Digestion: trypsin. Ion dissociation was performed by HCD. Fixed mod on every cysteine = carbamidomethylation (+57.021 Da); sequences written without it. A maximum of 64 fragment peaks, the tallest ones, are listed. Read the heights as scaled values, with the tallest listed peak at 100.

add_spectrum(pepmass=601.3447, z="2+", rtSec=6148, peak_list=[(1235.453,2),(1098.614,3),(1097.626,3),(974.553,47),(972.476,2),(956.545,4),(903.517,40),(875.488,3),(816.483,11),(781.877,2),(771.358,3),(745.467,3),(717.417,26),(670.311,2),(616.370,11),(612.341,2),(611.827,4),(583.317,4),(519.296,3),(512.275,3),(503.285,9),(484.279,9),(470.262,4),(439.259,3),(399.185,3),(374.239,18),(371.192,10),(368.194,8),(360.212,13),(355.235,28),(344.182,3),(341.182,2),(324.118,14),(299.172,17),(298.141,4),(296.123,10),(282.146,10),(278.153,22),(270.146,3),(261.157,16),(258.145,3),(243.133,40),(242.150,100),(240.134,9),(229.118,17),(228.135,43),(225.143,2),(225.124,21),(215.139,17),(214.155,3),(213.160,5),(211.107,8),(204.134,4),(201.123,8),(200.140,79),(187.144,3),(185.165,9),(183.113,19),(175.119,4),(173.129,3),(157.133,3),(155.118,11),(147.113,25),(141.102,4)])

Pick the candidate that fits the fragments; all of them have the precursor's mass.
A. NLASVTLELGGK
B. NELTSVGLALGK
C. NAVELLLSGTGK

The answer is A, NLASVTLELGGK.

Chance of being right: 99%
Annotation:
147.11 y1
173.13 int. VT-CO
183.11 int. VT-H2O
187.14 int. TL-CO
200.14 a2
201.12 int. VT
204.13 y2
211.11 b2-NH3
215.14 int. TL
225.12 int. LE-H2O
228.14 b2
240.13 int. ASV-H2O
243.13 int. LE
258.15 int. ASV
261.16 y3
282.15 b3-NH3
299.17 b3
344.18 int. TLE
368.19 b4-H2O
374.24 y4
503.29 y5
616.37 y6
717.42 y7
816.48 y8
903.52 y9
956.55 y10-H2O
974.55 y10